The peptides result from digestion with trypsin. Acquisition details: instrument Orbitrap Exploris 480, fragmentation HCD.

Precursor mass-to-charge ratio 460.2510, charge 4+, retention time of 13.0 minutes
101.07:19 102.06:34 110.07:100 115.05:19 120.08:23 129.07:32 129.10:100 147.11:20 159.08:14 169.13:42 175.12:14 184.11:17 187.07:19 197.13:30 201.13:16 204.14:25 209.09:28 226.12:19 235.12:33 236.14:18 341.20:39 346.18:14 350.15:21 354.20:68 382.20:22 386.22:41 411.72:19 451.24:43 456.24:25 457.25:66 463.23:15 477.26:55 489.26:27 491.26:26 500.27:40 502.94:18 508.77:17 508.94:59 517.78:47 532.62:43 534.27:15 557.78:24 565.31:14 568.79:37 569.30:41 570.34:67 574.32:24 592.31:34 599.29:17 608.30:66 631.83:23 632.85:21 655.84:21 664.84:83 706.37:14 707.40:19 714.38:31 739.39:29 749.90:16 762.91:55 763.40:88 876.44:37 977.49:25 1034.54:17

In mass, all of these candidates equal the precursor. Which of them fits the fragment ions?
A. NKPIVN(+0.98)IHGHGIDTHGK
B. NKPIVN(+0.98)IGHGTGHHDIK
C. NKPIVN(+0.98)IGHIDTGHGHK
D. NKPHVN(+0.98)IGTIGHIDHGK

D fits best. Totals of matched b and y ions: 6 for A, 5 for B, 5 for C and 17 for D.

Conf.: high, 99%
Explained peaks:
110.07	Imm-H
129.10	y1-H2O
147.11	y1
204.14	y2
226.12	b2-NH3
341.20	y3
346.18	b6++
382.20	y7++
477.26	b4
489.26	y9++
500.27	y14+++
508.77	y10-H2O++
517.78	y10++
532.62	y15+++
565.31	y11-H2O++
569.30	y5
574.32	y11++
631.83	y12++
706.37	y6
749.90	y14++
763.40	y7
1034.54	y10